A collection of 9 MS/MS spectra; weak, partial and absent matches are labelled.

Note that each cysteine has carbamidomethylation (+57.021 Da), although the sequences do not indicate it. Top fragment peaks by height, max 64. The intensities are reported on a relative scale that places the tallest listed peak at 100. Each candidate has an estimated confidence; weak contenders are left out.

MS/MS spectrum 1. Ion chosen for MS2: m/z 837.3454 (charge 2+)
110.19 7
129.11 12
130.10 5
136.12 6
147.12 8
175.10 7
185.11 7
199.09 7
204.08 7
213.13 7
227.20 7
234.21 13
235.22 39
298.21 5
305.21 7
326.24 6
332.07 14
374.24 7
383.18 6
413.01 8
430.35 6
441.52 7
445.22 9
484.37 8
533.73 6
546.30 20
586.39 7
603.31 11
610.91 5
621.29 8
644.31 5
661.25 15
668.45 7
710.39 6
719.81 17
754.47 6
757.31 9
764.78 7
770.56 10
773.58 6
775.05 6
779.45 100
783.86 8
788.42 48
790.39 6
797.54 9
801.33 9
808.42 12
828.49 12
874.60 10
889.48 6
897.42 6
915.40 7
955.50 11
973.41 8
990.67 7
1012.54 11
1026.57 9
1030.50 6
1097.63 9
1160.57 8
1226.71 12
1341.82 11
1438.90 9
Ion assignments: 129.11 (y1-18), 147.12 (y1), 204.08 (y2), 235.22 (b2), 305.21 (y3), 332.07 (b3-18), 374.24 (y4-98), 445.22 (y5-98), 546.30 (y6-98), 603.31 (b6-18), 621.29 (b6), 644.31 (y6), 661.25 (y7-98), 719.81 (y14-98^2), 788.42 (precursor-98^2), 808.42 (y8-98), 828.49 (precursor-18^2), 889.48 (y8-17), 897.42 (b8-18), 915.40 (b8), 955.50 (y9-98), 1012.54 (b9-18), 1026.57 (y10-98), 1030.50 (b9), 1097.63 (y11-98), 1226.71 (y12-98), 1341.82 (y13-98)
Peptide call: HPDEAAFFDTAS[+79.9663]TGK
Confidence in the match: more likely than not, 80%
Alternatives: HPDEAAFFDT[+79.9663]ASTGK, less likely, 15%
These differ only in where the modification sits.
Protein: Fibrinogen alpha chain (FGA, P02671)
Measured neutral mass: 1672.676 Da

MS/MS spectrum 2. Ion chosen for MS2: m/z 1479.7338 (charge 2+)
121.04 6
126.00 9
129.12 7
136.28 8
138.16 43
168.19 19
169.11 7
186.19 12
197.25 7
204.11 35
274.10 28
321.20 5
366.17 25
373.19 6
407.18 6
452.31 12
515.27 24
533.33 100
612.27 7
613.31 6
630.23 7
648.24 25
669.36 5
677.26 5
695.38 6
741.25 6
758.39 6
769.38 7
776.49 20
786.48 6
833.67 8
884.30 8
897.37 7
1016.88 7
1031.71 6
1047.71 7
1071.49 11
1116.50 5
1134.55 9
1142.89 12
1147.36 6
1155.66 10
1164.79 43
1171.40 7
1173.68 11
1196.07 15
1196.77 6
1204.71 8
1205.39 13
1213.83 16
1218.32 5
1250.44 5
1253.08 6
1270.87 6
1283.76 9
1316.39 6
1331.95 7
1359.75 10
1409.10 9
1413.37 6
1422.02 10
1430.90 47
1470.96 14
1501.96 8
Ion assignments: none
Peptide call: no confident match
Measured neutral mass: 2957.453 Da

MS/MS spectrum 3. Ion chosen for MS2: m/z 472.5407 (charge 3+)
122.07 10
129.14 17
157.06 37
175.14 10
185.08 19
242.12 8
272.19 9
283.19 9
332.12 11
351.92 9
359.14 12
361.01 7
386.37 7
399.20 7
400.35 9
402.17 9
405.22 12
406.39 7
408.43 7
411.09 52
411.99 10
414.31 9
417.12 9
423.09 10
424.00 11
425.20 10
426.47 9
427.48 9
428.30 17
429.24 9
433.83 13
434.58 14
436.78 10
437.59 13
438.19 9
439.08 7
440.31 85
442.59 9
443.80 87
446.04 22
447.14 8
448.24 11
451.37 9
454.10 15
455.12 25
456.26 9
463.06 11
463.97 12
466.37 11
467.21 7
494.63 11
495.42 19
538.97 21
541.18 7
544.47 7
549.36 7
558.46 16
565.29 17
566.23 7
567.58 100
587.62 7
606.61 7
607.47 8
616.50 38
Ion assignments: 157.06 (a2 or y1-18), 175.14 (y1), 185.08 (b2), 242.12 (b3), 272.19 (y2), 359.14 (y3), 417.12 (b8^2), 436.78 (b9-98^2), 440.31 (precursor-98^3), 443.80 (y12^3), 446.04 (y4 or y8-98^2), 451.37 (y7^2), 494.63 (y8^2), 544.47 (y9^2), 565.29 (y5-18), 567.58 (y11-98^2), 587.62 (y10^2), 616.50 (y11^2)
Peptide call: SPGSVST[+79.9663]HHSSPR
Confidence in the match: about even, 45%
Alternatives: SPGSVS[+79.9663]THHSSPR, about even, 40%; SPGSVSTHHS[+79.9663]SPR, less likely, 10%
These differ only in where the modification sits.
Protein: Membrane-associated guanylate kinase, WW and PDZ domain-containing protein 2 (MAGI2, Q86UL8)
Measured neutral mass: 1414.600 Da

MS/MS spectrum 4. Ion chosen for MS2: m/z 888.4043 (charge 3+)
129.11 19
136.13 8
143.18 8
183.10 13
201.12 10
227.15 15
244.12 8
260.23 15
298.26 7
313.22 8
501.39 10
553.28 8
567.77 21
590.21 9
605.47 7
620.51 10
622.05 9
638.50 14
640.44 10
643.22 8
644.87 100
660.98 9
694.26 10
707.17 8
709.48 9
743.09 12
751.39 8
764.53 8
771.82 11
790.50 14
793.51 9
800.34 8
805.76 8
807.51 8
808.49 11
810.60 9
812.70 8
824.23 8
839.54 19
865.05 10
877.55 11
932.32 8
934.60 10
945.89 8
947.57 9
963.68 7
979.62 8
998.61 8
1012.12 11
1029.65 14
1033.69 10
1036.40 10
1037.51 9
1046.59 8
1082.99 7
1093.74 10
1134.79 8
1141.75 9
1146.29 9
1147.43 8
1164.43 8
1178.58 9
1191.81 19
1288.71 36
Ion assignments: 129.11 (y1-18), 183.10 (b2-18), 201.12 (b2), 260.23 (y2), 298.26 (b3), 553.28 (b6-18), 640.44 (b7-98), 644.87 (y13^2), 694.26 (y14^2), 790.50 (y8), 807.51 (y16^2), 808.49 (b9-98), 877.55 (y9), 932.32 (b20-98^2), 963.68 (y20^2), 1033.69 (y22-98^2), 1037.51 (y10), 1134.79 (y24-98^2 or y11), 1178.58 (b13-98), 1288.71 (y13 or y26^2)
Peptide call: SLPDSAS[+79.9663]PAGSPEVPGPCSSSAGLDLK
Confidence in the match: more likely than not, 65%
Alternatives: SLPDS[+79.9663]ASPAGSPEVPGPCSSSAGLDLK, less likely, 15%; SLPDSASPAGS[+79.9663]PEVPGPCSSSAGLDLK, less likely, 15%
These differ only in where the modification sits.
Protein: Ubiquitin carboxyl-terminal hydrolase MINDY-2 (MINDY2, Q8NBR6)
Measured neutral mass: 2662.191 Da

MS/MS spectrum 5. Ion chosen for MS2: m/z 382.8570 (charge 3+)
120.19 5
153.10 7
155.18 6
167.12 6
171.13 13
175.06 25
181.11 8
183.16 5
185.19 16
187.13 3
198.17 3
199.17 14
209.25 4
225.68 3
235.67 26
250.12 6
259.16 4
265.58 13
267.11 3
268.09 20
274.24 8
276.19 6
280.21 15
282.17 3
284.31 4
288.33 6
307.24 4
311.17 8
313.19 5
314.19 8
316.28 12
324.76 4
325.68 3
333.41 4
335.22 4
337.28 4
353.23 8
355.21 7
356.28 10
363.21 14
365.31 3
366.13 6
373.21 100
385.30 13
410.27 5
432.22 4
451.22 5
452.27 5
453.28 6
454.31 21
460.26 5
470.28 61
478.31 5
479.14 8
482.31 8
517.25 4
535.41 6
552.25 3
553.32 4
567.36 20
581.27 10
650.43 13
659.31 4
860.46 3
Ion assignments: 171.13 (a2), 175.06 (y1), 181.11 (b2-18), 199.17 (b2), 235.67 (y4^2), 259.16 (y2-17), 268.09 (b3-98), 276.19 (y2), 355.21 (y3-18), 356.28 (y3-17), 366.13 (b3), 373.21 (y3), 453.28 (y4-17), 470.28 (y4), 479.14 (b4), 553.32 (y5-18), 659.31 (b6-18)
Peptide call: TPS[+79.9663]LPTPPTR
Confidence in the match: about even, 60%
Alternatives: T[+79.9663]PSLPTPPTR, less likely, 35%
These differ only in where the modification sits.
Protein: Microtubule-associated protein tau (MAPT, P10636)
Measured neutral mass: 1145.549 Da

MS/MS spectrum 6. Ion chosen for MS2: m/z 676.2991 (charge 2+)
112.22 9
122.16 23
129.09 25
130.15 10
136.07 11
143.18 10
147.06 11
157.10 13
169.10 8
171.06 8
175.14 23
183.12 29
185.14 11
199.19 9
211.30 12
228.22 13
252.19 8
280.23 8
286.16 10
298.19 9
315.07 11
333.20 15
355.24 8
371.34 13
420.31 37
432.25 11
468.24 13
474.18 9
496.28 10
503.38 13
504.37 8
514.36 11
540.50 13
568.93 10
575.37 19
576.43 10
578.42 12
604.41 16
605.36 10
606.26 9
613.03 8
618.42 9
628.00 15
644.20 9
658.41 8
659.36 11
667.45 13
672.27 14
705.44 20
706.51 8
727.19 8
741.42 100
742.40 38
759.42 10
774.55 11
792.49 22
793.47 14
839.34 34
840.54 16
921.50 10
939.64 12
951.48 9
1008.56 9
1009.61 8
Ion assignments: 157.10 (b2-98), 175.14 (y1), 228.22 (y2-18 or b3-98), 298.19 (a3), 333.20 (y3), 432.25 (y4), 503.38 (y5), 604.41 (y6), 667.45 (precursor-18^2), 705.44 (y7), 706.51 (y7 M+1), 792.49 (y8), 793.47 (y8 M+1), 921.50 (b10-98 or y9-18), 939.64 (y9), 1008.56 (b11-98 or y10-18)
Peptide call: SS[+79.9663]ASFSTTAVSAR
Confidence in the match: about even, 45%
Alternatives: S[+79.9663]SASFSTTAVSAR, about even, 40%; SSAS[+79.9663]FSTTAVSAR, less likely, 10%
These differ only in where the modification sits.
Protein: Syntaxin-binding protein 1 (STXBP1, P61764)
Measured neutral mass: 1350.584 Da

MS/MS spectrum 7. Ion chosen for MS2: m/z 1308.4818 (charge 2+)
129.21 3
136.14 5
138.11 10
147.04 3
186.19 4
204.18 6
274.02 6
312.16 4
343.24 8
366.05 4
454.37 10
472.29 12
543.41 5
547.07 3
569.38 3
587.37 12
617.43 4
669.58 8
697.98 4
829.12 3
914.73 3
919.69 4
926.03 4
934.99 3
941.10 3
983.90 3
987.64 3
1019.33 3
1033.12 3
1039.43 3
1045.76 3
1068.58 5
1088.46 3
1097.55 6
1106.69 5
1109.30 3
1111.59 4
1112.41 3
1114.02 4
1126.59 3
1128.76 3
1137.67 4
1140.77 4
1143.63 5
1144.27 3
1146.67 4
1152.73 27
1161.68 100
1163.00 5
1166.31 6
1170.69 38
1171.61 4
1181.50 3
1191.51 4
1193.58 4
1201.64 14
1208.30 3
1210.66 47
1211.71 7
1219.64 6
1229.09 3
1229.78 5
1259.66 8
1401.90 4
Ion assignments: none
Peptide call: none found
Measured neutral mass: 2614.949 Da

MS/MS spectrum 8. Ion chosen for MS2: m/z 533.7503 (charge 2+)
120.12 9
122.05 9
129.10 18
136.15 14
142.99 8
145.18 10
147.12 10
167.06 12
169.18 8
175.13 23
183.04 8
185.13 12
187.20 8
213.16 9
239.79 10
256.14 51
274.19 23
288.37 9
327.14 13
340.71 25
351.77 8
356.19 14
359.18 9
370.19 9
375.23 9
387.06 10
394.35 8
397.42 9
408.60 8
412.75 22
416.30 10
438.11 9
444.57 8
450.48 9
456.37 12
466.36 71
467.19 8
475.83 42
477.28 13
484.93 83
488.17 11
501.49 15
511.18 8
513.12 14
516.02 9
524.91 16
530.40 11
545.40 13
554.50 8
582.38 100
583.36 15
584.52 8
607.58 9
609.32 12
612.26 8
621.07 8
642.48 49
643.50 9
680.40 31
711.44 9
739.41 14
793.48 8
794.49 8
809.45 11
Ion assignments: 175.13 (y1), 356.19 (y2), 412.75 (y6^2), 484.93 (precursor-98^2), 524.91 (precursor-18^2), 554.50 (a5), 582.38 (y4 or b5), 612.26 (y5-98), 711.44 (b6)
Peptide call: ELNKPET[+79.9663]R
Confidence in the match: highly likely, 85%
Alternatives: SSVLPS[+79.9663]PSGR, less likely, 10%
PTMs: phosphorylation on T7
Molecular formula: C41H72N13O18P
Backbone bonds with an ion: 3 of 7
Measured neutral mass: 1065.486 Da

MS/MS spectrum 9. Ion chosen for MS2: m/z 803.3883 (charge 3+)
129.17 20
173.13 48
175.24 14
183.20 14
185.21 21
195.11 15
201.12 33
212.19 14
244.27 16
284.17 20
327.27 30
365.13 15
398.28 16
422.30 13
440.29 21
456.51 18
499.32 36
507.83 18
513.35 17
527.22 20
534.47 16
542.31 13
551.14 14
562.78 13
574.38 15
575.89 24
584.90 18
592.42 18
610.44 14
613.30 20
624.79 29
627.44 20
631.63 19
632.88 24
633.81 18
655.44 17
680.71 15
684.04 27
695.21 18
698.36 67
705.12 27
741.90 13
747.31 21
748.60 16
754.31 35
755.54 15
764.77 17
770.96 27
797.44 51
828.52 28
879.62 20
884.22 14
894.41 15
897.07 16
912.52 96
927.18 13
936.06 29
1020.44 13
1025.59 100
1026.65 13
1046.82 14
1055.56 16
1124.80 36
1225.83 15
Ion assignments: 129.17 (y1-18), 173.13 (a2), 183.20 (b2-18), 201.12 (b2), 284.17 (y2), 327.27 (b4-98), 398.28 (y4), 440.29 (b5-98), 499.32 (y5), 513.35 (y10^2), 527.22 (b6-98), 592.42 (b12^2), 613.30 (y12^2), 627.44 (y6), 655.44 (b7-98), 698.36 (y7), 770.96 (precursor-98^3), 797.44 (y8), 828.52 (y17^2), 912.52 (y9), 936.06 (y19^2), 1025.59 (y10), 1026.65 (y10 M+1), 1055.56 (y22-98^2), 1124.80 (y11), 1225.83 (y12)
Peptide call: SLGS[+79.9663]LSQGSTNATVLDVAQTGGHK
Confidence in the match: about even, 45%
Alternatives: SLGSLS[+79.9663]QGSTNATVLDVAQTGGHK, less likely, 35%; SLGSLSQGST[+79.9663]NATVLDVAQTGGHK, less likely, 10%
These differ only in where the modification sits.
Protein: Rap guanine nucleotide exchange factor 2 (RAPGEF2, Q9Y4G8)
Measured neutral mass: 2407.143 Da

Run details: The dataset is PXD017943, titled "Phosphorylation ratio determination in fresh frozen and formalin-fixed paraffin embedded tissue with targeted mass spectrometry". The origin of the sample is Homo sapiens. Measurements were performed with Orbitrap Fusion Lumos as the instrument. Low-resolution MS/MS; allow 0.5 m/z on fragment masses.